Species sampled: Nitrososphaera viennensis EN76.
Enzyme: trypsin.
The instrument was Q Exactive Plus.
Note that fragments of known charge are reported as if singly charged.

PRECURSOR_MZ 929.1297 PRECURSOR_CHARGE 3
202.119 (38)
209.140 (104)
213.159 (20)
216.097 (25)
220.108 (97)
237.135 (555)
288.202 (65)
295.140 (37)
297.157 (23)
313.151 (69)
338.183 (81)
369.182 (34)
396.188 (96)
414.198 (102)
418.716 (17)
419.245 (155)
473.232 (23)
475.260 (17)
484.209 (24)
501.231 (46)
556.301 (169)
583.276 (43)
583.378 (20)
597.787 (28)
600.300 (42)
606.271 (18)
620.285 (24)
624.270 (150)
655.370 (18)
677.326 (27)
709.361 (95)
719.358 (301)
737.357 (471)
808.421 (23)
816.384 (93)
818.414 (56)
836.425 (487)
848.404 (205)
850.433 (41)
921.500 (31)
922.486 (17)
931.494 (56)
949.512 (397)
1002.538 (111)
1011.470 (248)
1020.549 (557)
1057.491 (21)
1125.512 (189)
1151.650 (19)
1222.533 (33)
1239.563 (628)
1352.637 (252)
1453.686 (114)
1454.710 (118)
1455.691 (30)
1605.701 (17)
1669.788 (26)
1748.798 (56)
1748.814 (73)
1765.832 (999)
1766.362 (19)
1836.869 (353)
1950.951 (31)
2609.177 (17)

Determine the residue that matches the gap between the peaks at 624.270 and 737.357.
Difference 113.087, in line with leucine or isoleucine (L/I) (residue mass 113.084).

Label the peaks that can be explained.
m/z 288.202: y2+
m/z 419.245: y3+
m/z 556.301: y4+
m/z 719.358: y5+
m/z 848.404: y6+
m/z 1011.470: y7+
m/z 1125.512: y8+
m/z 1239.563: y9+
m/z 620.285: y9++
m/z 1352.637: y10+
m/z 1453.686: y11+
m/z 1765.832: y14+
m/z 1836.869: y15+
m/z 237.135: b2+
m/z 338.183: b3+
m/z 624.270: b6+
m/z 737.357: b7+
m/z 369.182: b7++
m/z 836.425: b8+
m/z 418.716: b8++
m/z 949.512: b9+
m/z 475.260: b9++
m/z 1020.549: b10+
m/z 1222.533: y9-NH3+
m/z 1748.798: y14-NH3+
m/z 818.414: b8-H2O+
m/z 931.494: b9-H2O+
m/z 1002.538: b10-H2O+
m/z 209.140: a2+
m/z 709.361: a7+
m/z 213.159: internal IV
m/z 216.097: internal SQ
m/z 295.140: internal PSQ-H2O
m/z 313.151: internal PSQ
m/z 414.198: internal PSQT

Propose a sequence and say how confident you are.
VHTGDNIVIAPSQTLNNYEYHMLR
Posterior probability: 99%

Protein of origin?
Carbamoyl phosphate synthase arginine-specific large chain (carB, A0A060HEI9), residues 179 to 202.

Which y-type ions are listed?
y2, y3, y4, y5, y6, y7, y8, y9, y10, y11, y14 and y15.